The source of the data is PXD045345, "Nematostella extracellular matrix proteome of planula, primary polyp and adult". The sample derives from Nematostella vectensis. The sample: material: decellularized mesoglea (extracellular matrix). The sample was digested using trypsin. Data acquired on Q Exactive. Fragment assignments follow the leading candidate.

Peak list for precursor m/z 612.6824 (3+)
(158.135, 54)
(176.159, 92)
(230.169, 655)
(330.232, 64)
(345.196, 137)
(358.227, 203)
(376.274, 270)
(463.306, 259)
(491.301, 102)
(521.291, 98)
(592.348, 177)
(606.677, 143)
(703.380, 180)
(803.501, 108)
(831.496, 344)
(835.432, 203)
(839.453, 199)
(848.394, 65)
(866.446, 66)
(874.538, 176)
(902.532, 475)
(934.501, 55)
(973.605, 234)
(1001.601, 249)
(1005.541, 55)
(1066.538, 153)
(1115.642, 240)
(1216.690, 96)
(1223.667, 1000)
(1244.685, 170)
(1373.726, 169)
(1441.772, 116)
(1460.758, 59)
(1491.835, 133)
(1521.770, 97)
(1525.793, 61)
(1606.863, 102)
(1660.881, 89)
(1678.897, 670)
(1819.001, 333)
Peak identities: 376.274 y1+, 463.306 y2+, 592.348 y3+, 835.432 y5+, 934.501 y6+, 1005.541 y7+, 1491.835 y9+, 345.196 b1+, 831.496 b3+, 902.532 b4+, 1001.601 b5+, 1115.642 b6+, 1244.685 b7+, 1373.726 b8+, 1460.758 b9+, 703.380 y4-H2O+, 803.501 a3+, 874.538 a4+, 973.605 a5+, 1216.690 a7+, 606.677 parent-H2O+++, 230.169 whole tag
Peptide candidates:
- (tmt)-DK(tmt)EAVNEESK(tmt) (99%)
Modified residues: a TMT 6/10/11-plex tag on the N-terminus, a TMT 6/10/11-plex tag on K2 and a TMT 6/10/11-plex tag on K10
Formula: C70[13C]12H137N16[15N]3O27
Explained intensity: 56%
Bond coverage: 8 of 9
Stretches of unproven order: K2-E3